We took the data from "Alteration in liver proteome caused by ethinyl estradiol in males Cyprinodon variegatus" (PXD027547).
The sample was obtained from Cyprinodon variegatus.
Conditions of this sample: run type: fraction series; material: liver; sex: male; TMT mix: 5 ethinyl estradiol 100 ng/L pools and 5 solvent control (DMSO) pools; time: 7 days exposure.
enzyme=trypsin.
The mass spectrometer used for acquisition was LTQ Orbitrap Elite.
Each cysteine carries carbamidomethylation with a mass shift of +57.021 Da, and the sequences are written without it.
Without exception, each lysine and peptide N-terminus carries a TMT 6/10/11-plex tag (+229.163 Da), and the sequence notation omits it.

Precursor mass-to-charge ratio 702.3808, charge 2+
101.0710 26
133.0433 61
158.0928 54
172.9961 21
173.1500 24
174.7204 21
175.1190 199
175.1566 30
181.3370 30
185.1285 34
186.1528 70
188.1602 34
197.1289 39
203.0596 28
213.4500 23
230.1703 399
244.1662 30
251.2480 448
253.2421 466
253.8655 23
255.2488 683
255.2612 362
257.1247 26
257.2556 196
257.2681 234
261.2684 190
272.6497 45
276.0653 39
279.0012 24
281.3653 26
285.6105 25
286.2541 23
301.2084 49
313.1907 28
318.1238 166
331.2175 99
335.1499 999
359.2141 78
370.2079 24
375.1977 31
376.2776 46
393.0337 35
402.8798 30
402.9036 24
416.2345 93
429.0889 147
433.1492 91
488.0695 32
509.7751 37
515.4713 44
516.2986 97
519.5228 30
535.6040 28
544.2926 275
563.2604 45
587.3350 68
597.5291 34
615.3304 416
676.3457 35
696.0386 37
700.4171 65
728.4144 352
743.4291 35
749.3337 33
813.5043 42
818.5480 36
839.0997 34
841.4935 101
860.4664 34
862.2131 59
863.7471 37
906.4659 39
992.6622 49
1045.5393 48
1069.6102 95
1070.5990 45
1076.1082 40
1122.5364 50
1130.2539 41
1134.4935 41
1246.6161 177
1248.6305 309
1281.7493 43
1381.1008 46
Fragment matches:
- y2, 335.15
- b4, 615.33
- tag ion, 230.17
- b5, 728.41
- b3, 544.29
- y1, 175.12
- y2-NH3, 318.12
- b6, 841.49
- a1, 331.22
- a3, 516.30
- b8, 1069.61
- b2, 416.23
- y3-NH3, 433.15
- b1, 359.21
- a4, 587.34
- a5, 700.42
- Imm-C(cam), 133.04
- y1-NH3, 158.09
- y9, 1045.54
- y4, 563.26
- a6, 813.50
- y5, 676.35
- y7, 860.47
- int. GQA, 257.12
- Imm-Q, 101.07
- int. GQAL, 370.21
Leading candidate: EGQALLIDCR
ID confidence: almost certain, 99%
Modifications: only the fixed ones
Chemical formula: C56[13C]4H103N16[15N]O19S
Monoisotopic mass: 1402.7441 Da
Share of listed intensity explained: 45%
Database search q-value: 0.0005
Observed mass: 1402.747 Da